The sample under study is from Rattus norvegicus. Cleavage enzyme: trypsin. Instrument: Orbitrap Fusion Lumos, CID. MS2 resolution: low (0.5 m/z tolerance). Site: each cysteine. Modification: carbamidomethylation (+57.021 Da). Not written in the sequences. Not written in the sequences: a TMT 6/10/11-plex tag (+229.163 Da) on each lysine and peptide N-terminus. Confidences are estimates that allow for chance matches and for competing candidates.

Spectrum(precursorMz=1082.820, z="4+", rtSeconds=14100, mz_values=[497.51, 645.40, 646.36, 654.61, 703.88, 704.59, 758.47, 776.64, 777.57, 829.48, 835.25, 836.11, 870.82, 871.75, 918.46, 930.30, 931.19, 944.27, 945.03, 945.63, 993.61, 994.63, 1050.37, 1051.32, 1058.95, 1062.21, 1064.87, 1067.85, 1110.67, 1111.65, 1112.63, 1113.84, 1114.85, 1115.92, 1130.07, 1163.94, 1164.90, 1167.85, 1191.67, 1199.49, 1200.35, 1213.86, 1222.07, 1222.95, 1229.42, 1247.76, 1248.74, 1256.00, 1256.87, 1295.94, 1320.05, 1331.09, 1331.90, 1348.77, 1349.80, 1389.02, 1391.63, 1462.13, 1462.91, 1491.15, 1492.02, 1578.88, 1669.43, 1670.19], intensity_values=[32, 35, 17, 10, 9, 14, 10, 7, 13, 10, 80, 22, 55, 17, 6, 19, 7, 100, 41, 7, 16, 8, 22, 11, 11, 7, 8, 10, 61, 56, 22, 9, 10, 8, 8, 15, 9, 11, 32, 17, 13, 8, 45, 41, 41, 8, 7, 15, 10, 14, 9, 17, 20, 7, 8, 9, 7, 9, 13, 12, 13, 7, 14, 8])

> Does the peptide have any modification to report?
No modification to report.

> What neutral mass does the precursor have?
A neutral mass of 4327.251 Da follows from (m/z − 1.00728) × 4.

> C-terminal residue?
Arginine, symbol R.

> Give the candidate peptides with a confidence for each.
FGSKDGVGTVFDAFPDQVAIQLNDTHPALAIPELMR
Reliability: 99%

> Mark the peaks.
944.27 -> b14++, 835.25 -> b12++, 1110.67 -> y10, 870.82 -> b13++, 1222.07 -> y22++, 645.40 -> y5, 497.51 -> b5++, 1050.37 -> b16++ or b6, 1199.49 -> b19++, 646.36 -> y5 13C, 1331.09 -> y24++, 993.61 -> b5, 1163.94 -> b18++, 1256.00 -> b20++, 777.57 -> b11++, 1491.15 -> b24++, 829.48 -> y7, 654.61 -> b9++, 758.47 -> y6, 703.88 -> b10++, 1320.05 -> b21++, 1462.13 -> y26++, 994.63 -> b5 13C, 1247.76 -> y11, 1248.74 -> y11 13C, 1348.77 -> y12